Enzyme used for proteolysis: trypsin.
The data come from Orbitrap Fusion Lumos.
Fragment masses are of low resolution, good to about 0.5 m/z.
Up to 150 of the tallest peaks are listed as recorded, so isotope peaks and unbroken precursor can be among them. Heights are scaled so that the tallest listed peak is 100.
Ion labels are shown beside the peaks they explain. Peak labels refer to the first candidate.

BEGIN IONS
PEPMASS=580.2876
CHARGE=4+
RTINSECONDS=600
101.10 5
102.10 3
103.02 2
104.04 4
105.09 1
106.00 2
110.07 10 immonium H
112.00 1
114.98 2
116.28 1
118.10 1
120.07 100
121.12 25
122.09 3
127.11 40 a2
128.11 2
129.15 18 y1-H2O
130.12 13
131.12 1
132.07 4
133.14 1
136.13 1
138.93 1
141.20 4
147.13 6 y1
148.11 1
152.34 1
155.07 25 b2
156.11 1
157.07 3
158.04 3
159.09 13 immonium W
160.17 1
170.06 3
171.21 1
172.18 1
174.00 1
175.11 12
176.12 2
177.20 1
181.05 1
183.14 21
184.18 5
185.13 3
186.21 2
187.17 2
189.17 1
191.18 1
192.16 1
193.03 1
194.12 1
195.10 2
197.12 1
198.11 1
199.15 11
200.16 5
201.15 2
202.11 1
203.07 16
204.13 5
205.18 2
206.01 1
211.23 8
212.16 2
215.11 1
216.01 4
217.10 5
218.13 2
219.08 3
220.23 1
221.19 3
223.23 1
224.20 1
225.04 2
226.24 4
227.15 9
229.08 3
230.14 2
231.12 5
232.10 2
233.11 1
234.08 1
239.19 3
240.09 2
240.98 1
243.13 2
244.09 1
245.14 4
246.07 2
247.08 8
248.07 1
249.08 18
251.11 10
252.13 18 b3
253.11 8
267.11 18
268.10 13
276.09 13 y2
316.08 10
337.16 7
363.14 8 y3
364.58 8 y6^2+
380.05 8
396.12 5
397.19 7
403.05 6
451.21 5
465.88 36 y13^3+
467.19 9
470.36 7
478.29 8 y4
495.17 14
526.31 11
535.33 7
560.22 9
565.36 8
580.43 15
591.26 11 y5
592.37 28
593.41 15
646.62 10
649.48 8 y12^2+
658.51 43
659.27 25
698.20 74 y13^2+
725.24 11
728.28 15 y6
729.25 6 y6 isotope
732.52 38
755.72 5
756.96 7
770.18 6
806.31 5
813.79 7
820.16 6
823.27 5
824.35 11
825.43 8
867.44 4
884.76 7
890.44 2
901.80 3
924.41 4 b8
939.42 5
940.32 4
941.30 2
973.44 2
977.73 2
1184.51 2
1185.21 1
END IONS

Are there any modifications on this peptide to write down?
None.

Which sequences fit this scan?
GPPLWEEDPGAKDVVHLDSEK, 0.99